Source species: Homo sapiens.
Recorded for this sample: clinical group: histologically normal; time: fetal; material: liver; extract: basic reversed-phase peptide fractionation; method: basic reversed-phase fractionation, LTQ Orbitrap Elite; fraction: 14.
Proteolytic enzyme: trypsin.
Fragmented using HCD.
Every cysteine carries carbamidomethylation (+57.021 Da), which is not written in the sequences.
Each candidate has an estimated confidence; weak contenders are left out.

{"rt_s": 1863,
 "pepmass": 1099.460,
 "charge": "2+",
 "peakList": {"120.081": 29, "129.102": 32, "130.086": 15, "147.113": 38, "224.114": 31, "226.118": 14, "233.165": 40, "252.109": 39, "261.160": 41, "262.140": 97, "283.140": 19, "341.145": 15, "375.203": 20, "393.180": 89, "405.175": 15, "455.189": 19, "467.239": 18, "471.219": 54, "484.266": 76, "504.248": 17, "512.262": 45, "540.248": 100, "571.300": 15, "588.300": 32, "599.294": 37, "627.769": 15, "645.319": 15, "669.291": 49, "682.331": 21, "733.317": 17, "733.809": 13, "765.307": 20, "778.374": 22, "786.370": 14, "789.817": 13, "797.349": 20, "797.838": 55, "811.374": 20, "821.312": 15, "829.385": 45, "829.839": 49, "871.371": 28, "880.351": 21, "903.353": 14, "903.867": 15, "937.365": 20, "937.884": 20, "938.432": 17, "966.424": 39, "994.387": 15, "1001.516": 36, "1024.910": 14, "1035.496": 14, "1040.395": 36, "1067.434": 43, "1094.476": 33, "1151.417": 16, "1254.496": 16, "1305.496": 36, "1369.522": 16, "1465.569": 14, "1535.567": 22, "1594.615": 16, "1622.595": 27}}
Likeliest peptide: FLNHSTEHQCM[+15.9949]QEFMDK (near certain)
From protein: Histamine N-methyltransferase (HNMT, P50135) | Residues: 22-38 | Measured neutral mass: 2196.905 Da | Residues whose order the peaks leave open: F1-L2, T6-E7, H8-C10
Ions assigned: imm(F) = 120.081; y1-H2O = 129.102; y1-NH3 = 130.086; y1 = 147.113; NH-CO internal = 224.114; a2 = 233.165; NH internal = 252.109; b2 = 261.160; y2 = 262.140; b3 = 375.203; y3 = 393.180; QEF internal = 405.175; HSTE internal = 455.189; a4 = 484.266; b4 = 512.262; y4 = 540.248; a5 = 571.300; b5 = 599.294; b10(2+) = 627.769; y5 = 669.291; b6-H2O = 682.331; y6 = 797.349; b7-H2O = 811.374; b7 = 829.385; b13(2+) = 829.839; y14-H2O(2+) = 903.353; y10 = 1369.522